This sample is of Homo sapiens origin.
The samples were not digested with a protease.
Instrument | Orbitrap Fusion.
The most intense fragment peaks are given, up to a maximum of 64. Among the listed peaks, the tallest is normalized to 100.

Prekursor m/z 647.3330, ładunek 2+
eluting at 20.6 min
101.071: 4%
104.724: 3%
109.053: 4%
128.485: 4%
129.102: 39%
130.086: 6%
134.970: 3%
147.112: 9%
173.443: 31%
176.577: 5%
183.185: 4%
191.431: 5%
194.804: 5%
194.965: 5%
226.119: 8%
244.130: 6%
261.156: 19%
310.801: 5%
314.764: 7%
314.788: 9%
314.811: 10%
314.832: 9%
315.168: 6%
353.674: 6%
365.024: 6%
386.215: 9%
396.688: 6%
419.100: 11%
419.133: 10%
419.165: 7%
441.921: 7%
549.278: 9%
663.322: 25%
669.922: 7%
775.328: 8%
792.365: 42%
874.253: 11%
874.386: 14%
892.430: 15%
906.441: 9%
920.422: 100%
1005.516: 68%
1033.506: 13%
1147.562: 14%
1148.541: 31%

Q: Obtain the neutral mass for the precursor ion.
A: First m/z − 1.00728, then × 2: 1292.651 Da.

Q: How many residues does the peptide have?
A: Its length is 10 residues.

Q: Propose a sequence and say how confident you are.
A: RTQYNEQINK 0.99

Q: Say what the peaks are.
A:
920.422 b7
1005.516 a8
792.365 b6
129.102 y1-H2O
663.322 b5
261.156 y2
892.430 a7
1147.562 b9
1033.506 b8
147.112 y1
549.278 b4
386.215 b3
775.328 b6-NH3
396.688 b6^2
244.130 y2-NH3
130.086 y1-NH3
101.071 Imm-Q

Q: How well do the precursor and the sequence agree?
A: m/z calculated: 647.3309. Resulting error: +3.2 ppm.

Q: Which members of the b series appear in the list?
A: b3, b4, b5, b6, b7, b8 and b9.